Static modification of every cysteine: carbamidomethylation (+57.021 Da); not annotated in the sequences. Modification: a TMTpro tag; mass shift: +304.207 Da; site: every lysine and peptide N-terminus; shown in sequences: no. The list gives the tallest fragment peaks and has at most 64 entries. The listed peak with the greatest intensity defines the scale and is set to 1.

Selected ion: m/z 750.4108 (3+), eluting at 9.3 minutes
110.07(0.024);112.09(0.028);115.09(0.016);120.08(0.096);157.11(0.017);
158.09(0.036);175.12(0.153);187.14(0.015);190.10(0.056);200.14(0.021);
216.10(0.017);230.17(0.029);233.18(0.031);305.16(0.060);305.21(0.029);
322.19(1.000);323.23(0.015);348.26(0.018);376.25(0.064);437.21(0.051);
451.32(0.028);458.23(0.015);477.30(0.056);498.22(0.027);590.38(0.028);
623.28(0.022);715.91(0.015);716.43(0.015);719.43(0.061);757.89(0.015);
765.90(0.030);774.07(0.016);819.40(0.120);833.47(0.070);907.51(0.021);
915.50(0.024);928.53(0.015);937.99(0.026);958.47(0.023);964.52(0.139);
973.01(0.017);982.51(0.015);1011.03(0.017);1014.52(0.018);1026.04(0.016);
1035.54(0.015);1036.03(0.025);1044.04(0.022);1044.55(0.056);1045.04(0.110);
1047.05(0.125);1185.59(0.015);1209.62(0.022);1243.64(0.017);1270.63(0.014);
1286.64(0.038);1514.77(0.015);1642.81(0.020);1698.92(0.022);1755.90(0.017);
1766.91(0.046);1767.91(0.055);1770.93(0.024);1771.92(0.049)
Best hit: ATLENITNLRPVGEDFR (99%)
Calculated mass: 2248.2136 Da; Intensity explained: 68%; Backbone bonds with an ion: 10 of 16; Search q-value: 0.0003; Protein: CXXC motif containing zinc binding protein (CZIB, Q9NWV4); Organism: Homo sapiens
Labelled peaks: 112.09 -> imm(R-NH3) | 120.08 -> imm(F) | 157.11 -> y1-H2O | 158.09 -> y1-NH3 | 175.12 -> y1 | 216.10 -> internal TN | 305.16 -> y2-NH3 | 305.21 -> whole tag | 322.19 -> y2 | 348.26 -> a1 | 376.25 -> b1 | 437.21 -> y3 | 458.23 -> internal TLEN | 477.30 -> b2 | 498.22 -> internal PVGED | 590.38 -> b3 | 623.28 -> y5 | 715.91 -> b10++ | 719.43 -> b4 | 765.90 -> y13++ | 819.40 -> y7 | 833.47 -> b5 | 958.47 -> y8-NH3 | 964.52 -> b15++ | 1185.59 -> y10-NH3 | 1286.64 -> y11-NH3 | 1642.81 -> y14-NH3 | 1755.90 -> y15-NH3

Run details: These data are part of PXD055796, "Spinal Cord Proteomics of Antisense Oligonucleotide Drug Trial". Sampled organism(s): Homo sapiens. Recorded for this sample: run type: fraction series; material: spinal cord tissue; extract: high-pH reversed-phase peptide fraction; fraction: 87. Proteolytic enzyme: trypsin. The spectra come from Orbitrap Astral, and fragmentation was by HCD.